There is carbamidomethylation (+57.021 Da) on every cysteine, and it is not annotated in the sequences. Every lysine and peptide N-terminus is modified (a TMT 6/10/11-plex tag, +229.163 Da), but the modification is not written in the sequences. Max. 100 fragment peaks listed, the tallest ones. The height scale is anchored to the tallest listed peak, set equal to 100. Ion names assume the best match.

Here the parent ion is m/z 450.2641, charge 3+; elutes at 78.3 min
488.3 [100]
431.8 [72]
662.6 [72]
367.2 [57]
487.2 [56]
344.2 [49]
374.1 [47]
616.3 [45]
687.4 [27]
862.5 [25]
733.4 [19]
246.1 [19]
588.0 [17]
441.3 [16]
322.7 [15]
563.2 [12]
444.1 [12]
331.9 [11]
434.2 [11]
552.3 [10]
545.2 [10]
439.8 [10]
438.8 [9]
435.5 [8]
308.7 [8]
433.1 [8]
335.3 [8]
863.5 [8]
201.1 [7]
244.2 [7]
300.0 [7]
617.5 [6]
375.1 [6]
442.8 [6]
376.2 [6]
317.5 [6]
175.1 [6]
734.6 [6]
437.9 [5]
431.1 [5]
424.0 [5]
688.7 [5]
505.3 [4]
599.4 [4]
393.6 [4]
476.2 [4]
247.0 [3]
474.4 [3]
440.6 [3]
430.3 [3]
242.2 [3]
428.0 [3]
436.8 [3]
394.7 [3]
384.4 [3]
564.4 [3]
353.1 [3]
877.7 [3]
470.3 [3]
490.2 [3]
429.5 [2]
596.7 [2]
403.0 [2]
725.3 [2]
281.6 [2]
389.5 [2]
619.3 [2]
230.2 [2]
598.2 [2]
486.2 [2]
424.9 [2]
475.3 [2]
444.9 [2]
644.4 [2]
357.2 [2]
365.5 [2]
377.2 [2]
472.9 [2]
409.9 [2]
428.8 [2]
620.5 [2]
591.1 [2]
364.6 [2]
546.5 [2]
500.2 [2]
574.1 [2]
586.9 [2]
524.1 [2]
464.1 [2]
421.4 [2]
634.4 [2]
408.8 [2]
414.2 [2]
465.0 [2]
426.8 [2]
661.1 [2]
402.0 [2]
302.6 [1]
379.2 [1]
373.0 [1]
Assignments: 175.1 [y1 +R], 246.1 [y2 +A], 374.1 [y3 +Q], 487.2 [y4 +L], 616.3 [y5 +E], 308.7 [y5++], 687.4 [y6 +A], 344.2 [y6++], 476.2 [b2 +VF], 563.2 [b3 +S], 662.6 [b4 +V], 331.9 [b4++], 733.4 [b5 +A], 367.2 [b5++], 862.5 [b6 +E], 431.8 [b6++], 488.3 [b7++ +L], 552.3 [b8++ +Q], 588.0 [b9++ +A], 545.2 [b3-H2O], 375.1 [y3 iso1], 863.5 [b6 iso1]
Sequences that fit:
  VFSVAELQAR | 0.99
Matched intensity: 70%; Residues whose order the peaks leave open: V1-F2

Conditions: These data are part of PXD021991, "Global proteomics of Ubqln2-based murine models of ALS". The study's record names Homo sapiens and Mus musculus. Sample conditions: material: hippocampus; tmt channels: Ubqln2 knockout and wild type littermates mixed; method: TMT10-plex SPS-MS3, Orbitrap Fusion; fraction: 1. Proteolytic enzyme: trypsin. Ion dissociation was performed by CID. MS2 resolution: low (0.5 m/z tolerance).